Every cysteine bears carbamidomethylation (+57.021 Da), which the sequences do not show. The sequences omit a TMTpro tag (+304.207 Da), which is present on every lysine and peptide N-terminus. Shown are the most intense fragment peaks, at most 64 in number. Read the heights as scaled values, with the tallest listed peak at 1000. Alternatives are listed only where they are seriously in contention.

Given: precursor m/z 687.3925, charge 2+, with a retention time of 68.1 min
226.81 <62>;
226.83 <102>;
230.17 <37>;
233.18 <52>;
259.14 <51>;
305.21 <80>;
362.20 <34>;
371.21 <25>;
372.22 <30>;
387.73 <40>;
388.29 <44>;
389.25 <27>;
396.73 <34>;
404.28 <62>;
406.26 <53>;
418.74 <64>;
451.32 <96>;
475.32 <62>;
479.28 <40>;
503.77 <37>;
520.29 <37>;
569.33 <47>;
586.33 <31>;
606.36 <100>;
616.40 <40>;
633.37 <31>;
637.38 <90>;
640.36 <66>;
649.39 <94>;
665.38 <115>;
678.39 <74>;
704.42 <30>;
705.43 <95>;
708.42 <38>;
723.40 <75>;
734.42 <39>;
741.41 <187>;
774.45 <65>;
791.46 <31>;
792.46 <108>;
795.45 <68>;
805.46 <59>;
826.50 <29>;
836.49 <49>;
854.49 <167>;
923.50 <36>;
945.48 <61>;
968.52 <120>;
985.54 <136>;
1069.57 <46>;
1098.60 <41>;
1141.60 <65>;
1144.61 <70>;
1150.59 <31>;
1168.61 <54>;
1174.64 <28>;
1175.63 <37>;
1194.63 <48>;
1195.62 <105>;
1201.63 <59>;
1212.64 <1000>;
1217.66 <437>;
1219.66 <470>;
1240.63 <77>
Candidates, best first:
  TYATIMLTR (confidence 0.99)
Backbone bonds with an ion: 6 of 8
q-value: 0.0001
Taxon: Bdellovibrio bacteriovorus
Precursor neutral mass: 1372.770 Da
Peak assignments:
389.25,y3
520.29,y4
633.37,y5
734.42,y6
805.46,y7
968.52,y8
406.26,b1
569.33,b2
640.36,b3
741.41,b4
854.49,b5
985.54,b6
259.14,y2-NH3
372.22,y3-NH3
723.40,b4-H2O
836.49,b5-H2O
826.50,a5
678.39,precursor-H2O²⁺
305.21,whole tag
Probable co-eluting peptide: VAMVSMTGSVSAGEK, charge 3, m/z 688.04; its peaks: y1 451.32, b2 475.32, b3 606.36, y3 637.38, b4 705.43, y4 708.42, b5 792.46, y5 795.45, b6 923.50

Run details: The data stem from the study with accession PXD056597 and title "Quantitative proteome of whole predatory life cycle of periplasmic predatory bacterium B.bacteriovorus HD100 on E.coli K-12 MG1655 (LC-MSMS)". Sample origin: Bdellovibrio bacteriovorus HD100. Recorded for this sample: strain: HD100 and K-12 MG1655; material: cell pellet; genotype: wild type; medium: Ca/HEPES buffer. Protease: trypsin. Note that the instrument was Orbitrap Fusion Lumos.